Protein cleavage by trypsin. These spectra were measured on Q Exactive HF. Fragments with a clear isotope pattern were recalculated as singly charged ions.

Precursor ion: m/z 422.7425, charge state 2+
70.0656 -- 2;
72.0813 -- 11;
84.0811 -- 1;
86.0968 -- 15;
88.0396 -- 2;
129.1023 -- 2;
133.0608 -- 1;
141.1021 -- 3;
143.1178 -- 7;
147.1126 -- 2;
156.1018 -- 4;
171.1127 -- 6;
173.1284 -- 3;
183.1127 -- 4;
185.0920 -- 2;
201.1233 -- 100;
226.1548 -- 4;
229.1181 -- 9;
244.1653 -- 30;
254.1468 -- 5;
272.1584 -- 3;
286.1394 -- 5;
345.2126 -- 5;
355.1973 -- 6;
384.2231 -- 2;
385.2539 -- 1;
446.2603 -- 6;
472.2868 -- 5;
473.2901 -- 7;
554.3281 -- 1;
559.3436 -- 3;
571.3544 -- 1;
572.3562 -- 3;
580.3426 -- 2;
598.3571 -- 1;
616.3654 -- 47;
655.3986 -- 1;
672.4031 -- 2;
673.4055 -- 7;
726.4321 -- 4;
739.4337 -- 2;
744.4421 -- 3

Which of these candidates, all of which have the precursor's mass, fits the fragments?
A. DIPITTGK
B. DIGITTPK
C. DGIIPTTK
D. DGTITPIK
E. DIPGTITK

B
A count of matched b and y ions gives 3 for A, 8 for B, 4 for C, 1 for D and 3 for E.

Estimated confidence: confident
Peak annotations: 70.0656 imm(P) | 84.0811 imm(K-NH3) | 86.0968 imm(L/I) | 88.0396 a1 | 129.1023 y1-H2O | 143.1178 internal IG-CO | 147.1126 y1 | 171.1127 internal IG | 201.1233 a2 | 226.1548 y2-H2O | 229.1181 b2 | 244.1653 y2 | 272.1584 internal GIT | 286.1394 b3 | 345.2126 y3 | 446.2603 y4 | 559.3436 y5 | 598.3571 y6-H2O | 616.3654 y6